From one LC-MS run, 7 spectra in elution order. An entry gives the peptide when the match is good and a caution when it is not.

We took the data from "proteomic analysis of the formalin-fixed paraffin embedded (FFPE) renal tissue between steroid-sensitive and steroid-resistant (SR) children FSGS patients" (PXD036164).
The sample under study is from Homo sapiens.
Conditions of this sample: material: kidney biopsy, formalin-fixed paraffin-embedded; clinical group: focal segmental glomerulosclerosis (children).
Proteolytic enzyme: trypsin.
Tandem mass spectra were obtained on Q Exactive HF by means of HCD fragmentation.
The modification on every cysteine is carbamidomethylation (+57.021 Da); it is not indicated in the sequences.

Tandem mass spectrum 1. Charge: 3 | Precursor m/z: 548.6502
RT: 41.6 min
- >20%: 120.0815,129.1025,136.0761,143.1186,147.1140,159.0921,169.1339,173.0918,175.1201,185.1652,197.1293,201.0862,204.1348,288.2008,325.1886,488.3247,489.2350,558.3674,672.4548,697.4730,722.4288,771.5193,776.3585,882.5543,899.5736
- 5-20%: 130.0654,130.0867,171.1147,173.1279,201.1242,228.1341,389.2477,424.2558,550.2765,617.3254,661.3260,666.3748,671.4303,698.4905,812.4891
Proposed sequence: AELTK(me)VEEEIVTLR - 20%; AELTKVEEE(me)IVTLR - 5%; AELTKVE(me)EEIVTLR - 5%; AELTKVEE(me)EIVTLR - 5%; another sequence or form - 65%
Peak labels (top candidate): {"y(1)": 175.12, "a(2)": 173.09, "y(12)²⁺": 722.43, "y(2)": 288.20, "y(4)": 488.32, "b(2)": 201.09, "y(3)": 389.25}

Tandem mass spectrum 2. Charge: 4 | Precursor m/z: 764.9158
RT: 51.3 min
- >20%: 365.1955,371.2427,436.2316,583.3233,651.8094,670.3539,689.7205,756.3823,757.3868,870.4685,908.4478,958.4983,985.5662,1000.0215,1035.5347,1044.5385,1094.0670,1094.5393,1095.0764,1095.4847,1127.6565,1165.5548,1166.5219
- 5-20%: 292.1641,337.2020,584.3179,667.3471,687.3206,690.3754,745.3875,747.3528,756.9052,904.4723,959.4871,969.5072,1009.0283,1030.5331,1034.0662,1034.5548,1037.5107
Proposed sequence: IGPSEVENALMK(me)HPAVVETAVISSPDPVR - 20%; IGPSEVENALMKHPAVVE(me)TAVISSPDPVR - 5%; IGPSE(me)VENALMKHPAVVETAVISSPDPVR - 5%; IGPSEVE(me)NALMKHPAVVETAVISSPDPVR - 5%; another sequence or form - 65%
Peak labels (top candidate): {"y(7)": 757.39, "y(3)": 371.24, "y(5)": 583.32, "b(20)²⁺": 1044.54, "y(8)": 870.47, "b(20)-H2O²⁺": 1035.53, "y(6)": 670.35, "b(19)-H2O²⁺": 1000.02, "b(21)²⁺": 1094.07, "b(18)²⁺": 958.50, "b(19)²⁺": 1009.03, "y(5)²⁺": 292.16}

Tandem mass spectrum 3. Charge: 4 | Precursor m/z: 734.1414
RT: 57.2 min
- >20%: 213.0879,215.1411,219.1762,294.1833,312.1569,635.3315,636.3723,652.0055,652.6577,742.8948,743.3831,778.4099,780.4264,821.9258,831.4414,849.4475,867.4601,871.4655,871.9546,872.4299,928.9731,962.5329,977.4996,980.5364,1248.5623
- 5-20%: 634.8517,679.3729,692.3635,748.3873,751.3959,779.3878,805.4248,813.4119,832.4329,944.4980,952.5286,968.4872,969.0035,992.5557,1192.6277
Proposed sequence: TIVLHDTSLPDVSATDFEK(me)VDLTQFK - 60%; TIVLHDTSLPDVSATDFE(me)KVDLTQFK - 20%; another sequence or form - 20%
Peak labels (top candidate): {"y(14)²⁺": 821.93, "int PD": 213.09, "b(9)-H2O": 962.53, "y(17)²⁺": 977.50, "b(8)-H2O": 849.45, "b(8)": 867.46, "y(16)²⁺": 928.97, "y(15)²⁺": 871.47, "y(17)³⁺": 652.01, "b(9)": 980.54, "y(13)²⁺": 778.41, "y(2)": 294.18, "y(12)²⁺": 742.89, "b(7)": 780.43, "b(2)": 215.14, "y(5)": 636.37, "int PDV": 312.16, "b(6)": 679.37, "b(11)": 1192.63, "y(10)²⁺": 634.85, "y(6)": 751.40, "y(11)²⁺": 692.36, "y(14)-NH3²⁺": 813.41, "y(17)-NH3²⁺": 969.00, "y(17)-H2O²⁺": 968.49}

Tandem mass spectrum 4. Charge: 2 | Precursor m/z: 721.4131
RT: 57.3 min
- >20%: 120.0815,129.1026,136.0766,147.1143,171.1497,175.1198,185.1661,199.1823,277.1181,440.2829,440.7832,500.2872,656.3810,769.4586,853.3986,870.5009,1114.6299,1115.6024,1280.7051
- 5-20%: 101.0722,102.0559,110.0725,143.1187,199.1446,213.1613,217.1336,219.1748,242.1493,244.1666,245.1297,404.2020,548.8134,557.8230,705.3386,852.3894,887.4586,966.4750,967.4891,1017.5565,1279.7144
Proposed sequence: VLDPFTIK(fo)PLDR - 90%
Chemical formula: C67H108N16O19
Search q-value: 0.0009
Peak labels: {"imm(F)": 120.08, "y(1)": 175.12, "y(7)": 870.50, "y(9)": 1114.63, "y(5)": 656.38, "a(2)": 185.17, "y(4)": 500.29, "y(6)": 769.46, "y(8)": 1017.56, "y(9)²⁺": 557.82, "b(2)": 213.16, "y(9)-H2O²⁺": 548.81}

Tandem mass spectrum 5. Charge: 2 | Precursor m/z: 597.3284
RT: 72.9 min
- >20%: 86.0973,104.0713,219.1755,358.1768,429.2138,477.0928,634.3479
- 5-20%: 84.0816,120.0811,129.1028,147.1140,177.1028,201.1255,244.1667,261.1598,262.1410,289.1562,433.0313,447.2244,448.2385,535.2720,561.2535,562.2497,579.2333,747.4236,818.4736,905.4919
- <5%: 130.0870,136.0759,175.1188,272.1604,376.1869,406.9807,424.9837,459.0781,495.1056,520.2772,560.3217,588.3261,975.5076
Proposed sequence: (fo)-FLSAIVSSVDK - 85%; another sequence or form - 15%
Chemical formula: C54H88N12O18
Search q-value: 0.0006
Peak labels: {"imm(L/I)": 86.10, "b(3)-H2O": 358.18, "y(6)": 634.35, "b(4)-H2O": 429.21, "b(2)": 289.16, "y(7)": 747.42, "y(5)": 535.27, "imm(F)": 120.08, "y(9)": 905.49, "y(8)": 818.47, "y(4)": 448.24, "y(2)": 262.14, "y(1)": 147.11, "y(1)-H2O": 129.10, "b(4)": 447.22, "imm(K-NH3)": 84.08, "a(2)": 261.16, "int LS": 201.13, "y(1)-NH3": 130.09, "b(3)": 376.19, "int LSA": 272.16, "precursor-H2O²⁺": 588.33}

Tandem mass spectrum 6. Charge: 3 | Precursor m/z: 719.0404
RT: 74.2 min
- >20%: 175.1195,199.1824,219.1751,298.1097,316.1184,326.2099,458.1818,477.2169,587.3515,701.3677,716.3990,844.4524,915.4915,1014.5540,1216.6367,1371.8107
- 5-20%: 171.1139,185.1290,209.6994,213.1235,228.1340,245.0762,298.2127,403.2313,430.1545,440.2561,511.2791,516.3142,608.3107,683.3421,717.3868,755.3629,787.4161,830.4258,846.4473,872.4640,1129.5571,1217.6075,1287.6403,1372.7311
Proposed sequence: (fo)-ALINADELASDVAGAEALLDR - 85%; another sequence or form - 15%
Chemical formula: C91H151N25O35
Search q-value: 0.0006
Peak labels: {"y(8)": 844.45, "y(9)": 915.49, "y(1)": 175.12, "y(5)": 587.35, "y(6)": 716.40, "b(3)": 326.21, "y(12)": 1216.64, "y(10)": 1014.55, "y(4)": 516.31, "b(2)": 213.12, "y(13)": 1287.64, "y(7)": 787.42, "b(5)": 511.28, "b(7)": 755.36, "y(3)": 403.23, "b(4)": 440.26, "int VA": 171.11, "a(2)": 185.13, "b(6)-H2O": 608.31, "int DE": 245.08, "a(3)": 298.21, "int NADE": 430.15, "int IN": 228.13}

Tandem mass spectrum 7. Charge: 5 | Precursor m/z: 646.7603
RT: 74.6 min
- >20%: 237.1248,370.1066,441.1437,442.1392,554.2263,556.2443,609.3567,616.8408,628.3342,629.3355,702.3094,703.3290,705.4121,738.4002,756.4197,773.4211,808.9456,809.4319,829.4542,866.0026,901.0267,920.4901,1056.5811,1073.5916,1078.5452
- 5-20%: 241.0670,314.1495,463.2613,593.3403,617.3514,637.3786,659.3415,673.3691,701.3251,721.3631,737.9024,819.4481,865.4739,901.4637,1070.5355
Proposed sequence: VFPDKEVMLDAALALAAEISSK(me)SPVAVQSTK - 30%; another sequence or form - 70%
Peak labels: {"y(15)²⁺": 773.42, "y(16)²⁺": 808.95, "y(14)²⁺ isotope": 738.40, "y(12)²⁺": 616.84, "y(17)²⁺": 865.47, "y(14)²⁺": 737.90}